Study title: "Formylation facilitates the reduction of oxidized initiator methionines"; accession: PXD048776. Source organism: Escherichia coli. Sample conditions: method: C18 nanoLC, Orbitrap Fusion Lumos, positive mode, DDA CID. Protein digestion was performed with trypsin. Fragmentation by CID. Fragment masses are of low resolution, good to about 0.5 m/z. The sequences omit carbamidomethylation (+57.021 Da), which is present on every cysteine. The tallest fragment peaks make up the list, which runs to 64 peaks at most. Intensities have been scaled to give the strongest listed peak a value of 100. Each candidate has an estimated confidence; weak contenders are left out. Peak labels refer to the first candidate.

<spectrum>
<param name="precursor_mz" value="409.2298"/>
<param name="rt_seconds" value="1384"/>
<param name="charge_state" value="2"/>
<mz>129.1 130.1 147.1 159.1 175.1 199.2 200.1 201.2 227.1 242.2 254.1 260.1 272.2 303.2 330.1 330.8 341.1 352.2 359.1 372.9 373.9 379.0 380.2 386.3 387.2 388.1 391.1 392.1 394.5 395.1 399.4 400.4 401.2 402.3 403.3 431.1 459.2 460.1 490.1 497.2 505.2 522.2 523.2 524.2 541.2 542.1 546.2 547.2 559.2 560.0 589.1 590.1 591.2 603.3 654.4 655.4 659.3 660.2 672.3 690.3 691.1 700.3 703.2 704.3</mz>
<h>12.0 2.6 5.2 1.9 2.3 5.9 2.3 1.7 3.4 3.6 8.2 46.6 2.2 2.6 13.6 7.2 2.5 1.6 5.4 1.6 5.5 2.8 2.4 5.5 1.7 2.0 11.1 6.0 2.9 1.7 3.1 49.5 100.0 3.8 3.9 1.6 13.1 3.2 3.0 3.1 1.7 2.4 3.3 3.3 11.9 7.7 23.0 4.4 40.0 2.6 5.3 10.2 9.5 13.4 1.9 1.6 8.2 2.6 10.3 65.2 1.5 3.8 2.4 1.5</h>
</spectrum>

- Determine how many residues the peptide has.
  Length: 8 residues.

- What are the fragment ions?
  175.1 y1+, 303.2 y2+, 459.2 y4+, 546.2 y5+, 659.3 y6+, 330.1 y6++, 272.2 b3+, 359.1 b4+, 254.1 b3-H2O+, 341.1 b4-H2O+, 497.2 b6-H2O+, 400.4 precursor-H2O++, 401.2 precursor-NH3++, 460.1 y4+ 13C, 547.2 y5+ 13C, 660.2 y6+ 13C

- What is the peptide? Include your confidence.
  ASISGVQR
Est. probability: 99%

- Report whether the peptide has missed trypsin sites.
  There are none.

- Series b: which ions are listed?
  b3 and b4.

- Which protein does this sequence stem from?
  DNA translocase FtsK (ftsK, Q8X5H9), residues 1295 to 1302.

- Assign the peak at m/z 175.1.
  m/z 175.1 is labelled y1+, which refers to the last residue (R), charge 1+.